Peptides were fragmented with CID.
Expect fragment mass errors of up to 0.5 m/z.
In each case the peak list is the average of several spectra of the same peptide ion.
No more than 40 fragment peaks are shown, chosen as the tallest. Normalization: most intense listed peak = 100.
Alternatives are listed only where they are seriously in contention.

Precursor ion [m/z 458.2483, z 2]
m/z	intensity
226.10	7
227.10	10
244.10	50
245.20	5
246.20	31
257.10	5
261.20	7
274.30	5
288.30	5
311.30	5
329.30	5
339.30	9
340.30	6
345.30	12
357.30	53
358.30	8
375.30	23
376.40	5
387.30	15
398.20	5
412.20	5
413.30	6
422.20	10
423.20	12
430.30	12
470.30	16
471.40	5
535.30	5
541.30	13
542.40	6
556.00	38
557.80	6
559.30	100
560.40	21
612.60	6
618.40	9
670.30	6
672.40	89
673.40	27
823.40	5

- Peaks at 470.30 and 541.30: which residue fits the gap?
  The spacing of 71.00 matches alanine (A), whose residue mass is 71.04.

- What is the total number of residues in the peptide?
  8 residues.

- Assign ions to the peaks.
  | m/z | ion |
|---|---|
| 246.20 | y2 +AR |
| 375.30 | y3 +E |
| 559.30 | y5 +LA |
| 672.40 | y6 +L |
| 244.10 | b2 +DQ |
| 357.30 | b3 +L |
| 470.30 | b4 +L |
| 541.30 | b5 +A |
| 670.30 | b6 +E |
| 226.10 | b2-H2O |
| 227.10 | b2-NH3 |
| 339.30 | b3-H2O |
| 329.30 | a3 |
| 358.30 | b3+i |
| 376.40 | y3+i |
| 471.40 | b4+i |
| 542.40 | b5+i |
| 560.40 | y5+i |
| 673.40 | y6+i |

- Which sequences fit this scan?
  DQLLAEAR
Estimated confidence: near certain, 99%

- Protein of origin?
  Pyruvate dehydrogenase E1 component (aceE, P0AFG8), residues 38 to 45.

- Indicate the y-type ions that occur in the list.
  y2, y3, y5 and y6.

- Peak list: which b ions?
  b2, b3, b4, b5 and b6.